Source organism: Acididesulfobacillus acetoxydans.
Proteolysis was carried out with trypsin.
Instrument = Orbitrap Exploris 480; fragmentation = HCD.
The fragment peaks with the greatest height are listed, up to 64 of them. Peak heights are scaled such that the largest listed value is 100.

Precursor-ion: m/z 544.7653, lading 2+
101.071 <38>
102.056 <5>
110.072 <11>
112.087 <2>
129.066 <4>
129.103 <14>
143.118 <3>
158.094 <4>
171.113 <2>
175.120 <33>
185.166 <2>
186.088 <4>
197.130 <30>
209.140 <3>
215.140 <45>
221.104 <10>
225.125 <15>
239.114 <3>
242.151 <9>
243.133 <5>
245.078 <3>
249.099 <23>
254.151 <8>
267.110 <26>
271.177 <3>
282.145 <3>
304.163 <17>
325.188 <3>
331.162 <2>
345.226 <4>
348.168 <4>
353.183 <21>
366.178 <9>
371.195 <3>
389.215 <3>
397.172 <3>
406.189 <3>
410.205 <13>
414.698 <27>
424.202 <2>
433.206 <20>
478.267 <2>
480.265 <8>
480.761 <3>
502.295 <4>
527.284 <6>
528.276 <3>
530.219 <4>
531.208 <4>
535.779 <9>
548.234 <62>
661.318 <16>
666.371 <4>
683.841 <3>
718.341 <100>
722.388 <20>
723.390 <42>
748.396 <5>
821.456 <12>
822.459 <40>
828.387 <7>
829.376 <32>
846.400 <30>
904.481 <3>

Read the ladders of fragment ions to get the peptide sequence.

Precursor neutral mass is 1087.516 Da (m/z 544.7653, charge state 2+).

y ions in order from the C-terminus, measured from water plus a proton (19.018):
y1 175.120: +156.102 = R
y2 304.163: +129.043 = E
y3 433.206: +129.043 = E
y4 548.234: +115.028 = D
y5 661.318: +113.084 = L/I
y6 718.341: +57.023 = G
y7 846.400: +128.059 = Q
Final y -> MH+: 242.12 = maybe E + L/I, or K + N; order not shown

b series, reading in from the N-terminus, initial value a proton (1.007):
b2 243.133: +242.126 = maybe E + L/I, or K + N; order not shown
b3 371.195: +128.062 = Q

So far the sequence reads <gap 242.126>QGLDEER, with masses in place of the unread parts. Any L could be I.

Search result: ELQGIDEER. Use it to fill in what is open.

EL accounts for the 242.126 gap (calc. 242.127).
Calculated mass 1087.515 Da; observed 1087.516 Da.

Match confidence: high
Annotation: 175.120 -> y1 | 304.163 -> y2 | 433.206 -> y3 | 548.234 -> y4 | 661.318 -> y5 | 331.162 -> y5²⁺ | 718.341 -> y6 | 846.400 -> y7 | 243.133 -> b2 | 371.195 -> b3 | 158.094 -> y1-NH3 | 530.219 -> y4-H2O | 531.208 -> y4-NH3 | 828.387 -> y7-H2O | 829.376 -> y7-NH3 | 414.698 -> y7-H2O²⁺ | 225.125 -> b2-H2O | 353.183 -> b3-H2O | 410.205 -> b4-H2O | 102.056 -> a1 | 215.140 -> a2 | 143.118 -> int(GI-CO) | 171.113 -> int(GI) | 186.088 -> int(QG) | 242.151 -> int(LQ) | 245.078 -> int(DE) | 101.071 -> imm Q | 112.087 -> imm R-NH3
Another precursor seems to contribute: EHVGYIVDR, charge 2, m/z 544.28; its peaks: 267.110 -> b2 | 366.178 -> b3 | 389.215 -> y3 | 722.388 -> y6 | 821.456 -> y7